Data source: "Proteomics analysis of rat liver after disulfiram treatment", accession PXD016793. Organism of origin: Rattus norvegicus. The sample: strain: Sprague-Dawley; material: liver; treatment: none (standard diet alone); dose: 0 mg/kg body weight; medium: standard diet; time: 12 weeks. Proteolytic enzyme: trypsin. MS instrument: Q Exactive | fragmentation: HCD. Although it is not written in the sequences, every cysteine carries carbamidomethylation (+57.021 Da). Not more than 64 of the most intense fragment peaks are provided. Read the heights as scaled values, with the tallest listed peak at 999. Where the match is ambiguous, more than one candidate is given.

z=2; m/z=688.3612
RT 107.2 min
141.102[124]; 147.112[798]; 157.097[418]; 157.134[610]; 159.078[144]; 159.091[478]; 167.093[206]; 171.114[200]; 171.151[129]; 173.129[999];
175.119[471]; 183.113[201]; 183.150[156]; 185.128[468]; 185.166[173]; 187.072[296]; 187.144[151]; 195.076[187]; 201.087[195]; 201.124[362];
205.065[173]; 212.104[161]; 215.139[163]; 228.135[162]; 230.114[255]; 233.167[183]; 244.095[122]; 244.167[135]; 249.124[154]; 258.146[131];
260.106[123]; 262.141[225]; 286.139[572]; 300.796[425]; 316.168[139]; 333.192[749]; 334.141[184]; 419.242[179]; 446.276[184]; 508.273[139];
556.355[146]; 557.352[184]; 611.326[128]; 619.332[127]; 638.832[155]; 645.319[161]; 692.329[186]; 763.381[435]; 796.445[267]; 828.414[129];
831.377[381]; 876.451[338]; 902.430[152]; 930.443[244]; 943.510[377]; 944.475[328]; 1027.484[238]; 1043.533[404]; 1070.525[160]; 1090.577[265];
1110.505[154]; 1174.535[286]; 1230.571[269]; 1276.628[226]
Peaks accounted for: [(147.112, "y1 +K"), (333.192, "y2 +W"), (446.276, "y3 +I"), (796.445, "y6 +NHV"), (943.510, "y7 +F"), (1090.577, "y8 +F"), (1276.628, "y10 +GE"), (638.832, "y10++"), (157.097, "b2 +VG"), (286.139, "b3 +E"), (831.377, "b7"), (930.443, "b8 +V"), (1043.533, "b9 +I"), (316.168, "y2-NH3"), (258.146, "a3"), (334.141, "internal-GEF"), (159.091, "imm(W)")]
Putative peptide: VGEFFNHVIWK
Certainty: 0.99
Close rivals: none found
PTMs: none; Formula: C68H94N16O15; Theoretical neutral mass: 1374.7085 Da; Explained intensity: 35%; Cleavages seen: 9 of 10; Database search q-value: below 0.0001; Protein match: Phosphatidylinositol-3-phosphatase SAC1 (Sacm1l, Q9ES21); Residues: 81-91; Order not shown by the fragments: N6-H7